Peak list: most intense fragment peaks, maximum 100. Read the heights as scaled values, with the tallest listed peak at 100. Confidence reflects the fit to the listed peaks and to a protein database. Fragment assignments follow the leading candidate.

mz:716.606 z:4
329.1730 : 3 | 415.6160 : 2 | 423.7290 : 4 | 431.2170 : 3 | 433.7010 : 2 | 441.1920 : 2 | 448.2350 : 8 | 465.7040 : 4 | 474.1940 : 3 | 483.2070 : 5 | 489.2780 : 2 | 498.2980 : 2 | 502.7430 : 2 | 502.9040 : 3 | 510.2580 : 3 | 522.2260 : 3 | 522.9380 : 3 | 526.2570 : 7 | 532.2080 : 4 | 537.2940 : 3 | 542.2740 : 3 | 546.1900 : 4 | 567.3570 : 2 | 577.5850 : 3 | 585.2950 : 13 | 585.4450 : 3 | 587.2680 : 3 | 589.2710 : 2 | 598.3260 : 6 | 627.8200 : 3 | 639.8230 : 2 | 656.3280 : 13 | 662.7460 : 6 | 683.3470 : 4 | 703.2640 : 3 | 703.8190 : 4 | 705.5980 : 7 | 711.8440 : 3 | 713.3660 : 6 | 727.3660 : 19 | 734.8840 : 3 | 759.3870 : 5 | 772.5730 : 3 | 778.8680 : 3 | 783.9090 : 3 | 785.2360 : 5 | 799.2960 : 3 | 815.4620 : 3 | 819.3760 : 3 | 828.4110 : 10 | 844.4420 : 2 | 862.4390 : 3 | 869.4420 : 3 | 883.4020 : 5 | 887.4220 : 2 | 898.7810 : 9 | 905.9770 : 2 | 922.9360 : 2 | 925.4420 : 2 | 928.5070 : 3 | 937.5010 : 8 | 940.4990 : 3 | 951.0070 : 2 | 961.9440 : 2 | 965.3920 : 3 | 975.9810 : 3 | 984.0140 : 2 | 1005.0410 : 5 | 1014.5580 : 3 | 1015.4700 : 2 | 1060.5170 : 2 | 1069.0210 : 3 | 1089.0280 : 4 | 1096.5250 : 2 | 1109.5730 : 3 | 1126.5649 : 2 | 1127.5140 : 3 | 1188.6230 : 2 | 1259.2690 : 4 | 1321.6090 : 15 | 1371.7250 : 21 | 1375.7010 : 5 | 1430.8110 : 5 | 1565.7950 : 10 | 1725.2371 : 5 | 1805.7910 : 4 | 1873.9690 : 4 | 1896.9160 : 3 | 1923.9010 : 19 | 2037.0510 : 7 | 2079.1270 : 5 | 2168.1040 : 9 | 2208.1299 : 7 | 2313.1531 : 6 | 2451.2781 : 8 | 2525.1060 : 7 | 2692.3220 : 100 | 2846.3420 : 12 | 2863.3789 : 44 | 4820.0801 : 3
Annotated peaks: 448.2350: y3, 585.2950: y4, 656.3280: y5, 727.3660: y6, 828.4110: y7, 1371.7250: y12, 1565.7950: y13, 2692.3220: y24, 961.9440: b18++, 1069.0210: b20++, 1805.7910: b17-H2O, 1060.5170: b20-NH3++, 2863.3789: p
Peptide: GNPGSHFC(cam)GGTLIH(cam)PSFVLTAAHC(cam)LR
Match probability: 0.30
Precursor neutral mass: 2862.395 Da

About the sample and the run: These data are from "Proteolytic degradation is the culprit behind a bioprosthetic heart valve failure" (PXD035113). Sample source (organism): Homo sapiens. The protease used was trypsin. Instrument | maXis.